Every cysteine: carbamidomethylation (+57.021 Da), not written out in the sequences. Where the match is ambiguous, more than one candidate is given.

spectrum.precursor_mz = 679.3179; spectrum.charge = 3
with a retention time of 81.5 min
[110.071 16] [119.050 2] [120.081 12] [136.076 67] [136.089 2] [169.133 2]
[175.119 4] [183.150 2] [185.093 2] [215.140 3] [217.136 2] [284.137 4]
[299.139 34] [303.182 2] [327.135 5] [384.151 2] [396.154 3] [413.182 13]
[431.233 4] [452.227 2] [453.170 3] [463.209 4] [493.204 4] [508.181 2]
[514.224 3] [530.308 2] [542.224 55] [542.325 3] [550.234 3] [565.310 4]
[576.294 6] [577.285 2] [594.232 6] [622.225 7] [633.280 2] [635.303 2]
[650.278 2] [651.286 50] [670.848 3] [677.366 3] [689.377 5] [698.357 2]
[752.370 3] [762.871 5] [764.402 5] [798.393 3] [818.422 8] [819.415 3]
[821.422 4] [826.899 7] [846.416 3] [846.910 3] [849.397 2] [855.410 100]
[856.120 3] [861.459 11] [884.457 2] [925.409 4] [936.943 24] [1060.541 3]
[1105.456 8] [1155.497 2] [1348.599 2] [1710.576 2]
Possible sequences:
1. YYGGAEVVDEIELLCQR with a sodium ion in place of a proton (+21.982 Da); the site is not settled | 90%
Source protein: Serine hydroxymethyltransferase, mitochondrial (Shmt2, Q9CZN7)
Taxon: Mus musculus
Precursor neutral mass: 2034.932 Da
Assignments: immonium Y at 136.076; y1 at 175.119; a2 at 299.139; y2 at 303.182; b2 at 327.135; b3 at 384.151; y3 at 463.209; y4 at 576.294; y5 at 689.377; y11²⁺ at 698.357; y12²⁺ at 762.871; y13²⁺ at 798.393; y6 at 818.422; y14²⁺ at 826.899; y15-H2O²⁺ at 846.416; y15-NH3²⁺ at 846.910; y15²⁺ at 855.410; y16²⁺ at 936.943; y8 at 1060.541; b10 at 1105.456

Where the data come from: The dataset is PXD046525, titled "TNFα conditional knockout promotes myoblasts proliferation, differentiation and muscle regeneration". Sample source (organism): Mus musculus. Experimental condition: material: primary myoblasts; genotype: floxed control (Tnf flox); time: 2 days differentiation; extract: nuclear protein fraction. Digestion protease: trypsin. The instrument was Orbitrap Exploris 480, and the fragmentation method was HCD.